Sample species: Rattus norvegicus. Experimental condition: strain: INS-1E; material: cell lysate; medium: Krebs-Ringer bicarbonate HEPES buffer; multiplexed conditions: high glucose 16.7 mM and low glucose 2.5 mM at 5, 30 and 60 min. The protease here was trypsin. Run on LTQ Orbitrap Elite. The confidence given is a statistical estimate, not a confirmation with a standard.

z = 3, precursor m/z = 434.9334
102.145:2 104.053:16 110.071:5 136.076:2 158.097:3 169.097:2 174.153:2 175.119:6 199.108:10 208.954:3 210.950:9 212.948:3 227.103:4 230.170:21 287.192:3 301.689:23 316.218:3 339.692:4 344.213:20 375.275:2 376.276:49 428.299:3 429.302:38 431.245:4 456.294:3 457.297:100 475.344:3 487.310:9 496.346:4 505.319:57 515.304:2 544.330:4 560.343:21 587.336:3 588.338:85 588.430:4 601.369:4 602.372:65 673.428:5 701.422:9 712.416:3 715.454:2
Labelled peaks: y(1) at 376.276; y(2) at 505.319; y(3) at 602.372; y(3)^2+ at 301.689; y(4) at 715.454; b(1) at 287.192; b(2) at 344.213; b(3) at 457.297; b(4) at 588.338; b(5) at 701.422; y(2)-18 at 487.310; a(2) at 316.218; a(3) at 429.302; a(4) at 560.343; a(5) at 673.428; internal-PE-28 at 199.108; internal-PE at 227.103; immonium M at 104.053; tag ion at 230.170
Likeliest peptide: (tmt)-GGIMLPEK(tmt) (99%)
Precursor mass error: +0.1 ppm
Explained intensity: 87%
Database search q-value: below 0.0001
Protein's organism: Rattus norvegicus
Measured neutral mass: 1301.778 Da